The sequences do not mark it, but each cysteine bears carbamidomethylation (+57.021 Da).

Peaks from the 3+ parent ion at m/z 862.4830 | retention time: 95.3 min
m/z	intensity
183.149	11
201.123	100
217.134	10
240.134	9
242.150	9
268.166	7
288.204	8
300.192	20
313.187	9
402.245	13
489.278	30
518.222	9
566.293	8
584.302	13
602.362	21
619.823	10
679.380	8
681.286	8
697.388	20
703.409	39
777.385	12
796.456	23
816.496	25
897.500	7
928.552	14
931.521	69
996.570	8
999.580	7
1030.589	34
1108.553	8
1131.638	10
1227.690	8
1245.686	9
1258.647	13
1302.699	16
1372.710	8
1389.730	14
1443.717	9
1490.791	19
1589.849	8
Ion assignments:
m/z 201.123: b2
m/z 242.150: int GAI
m/z 268.166: int PLG
m/z 288.204: y2
m/z 300.192: b3
m/z 402.245: y3
m/z 489.278: y4
m/z 602.362: y5
m/z 703.409: y6
m/z 816.496: y7
m/z 931.521: y8
m/z 996.570: b11
m/z 1030.589: y9
m/z 1131.638: y10
m/z 1245.686: y11
m/z 1302.699: y12
m/z 1372.710: y13-17
m/z 1389.730: y13
m/z 1490.791: y14
m/z 1589.849: y15
Proposed peptide: TVVPLGTSGAIVTSGNTVDLTLSNLR
Confidence: 0.90
Modified residues: none | Elemental formula: C111H193N31O39 | Theoretical neutral mass: 2584.4072 Da | Share of listed intensity explained: 68% | Cleavages seen: 16 of 25 | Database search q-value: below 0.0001 | Observed mass: 2584.427 Da

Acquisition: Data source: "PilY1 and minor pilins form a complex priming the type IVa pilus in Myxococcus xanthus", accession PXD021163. The material is from Myxococcus xanthus DK 1622. The sample: strain: DK1622 derivative. Protein digestion was performed with trypsin. Mass spectrometer: Q Exactive.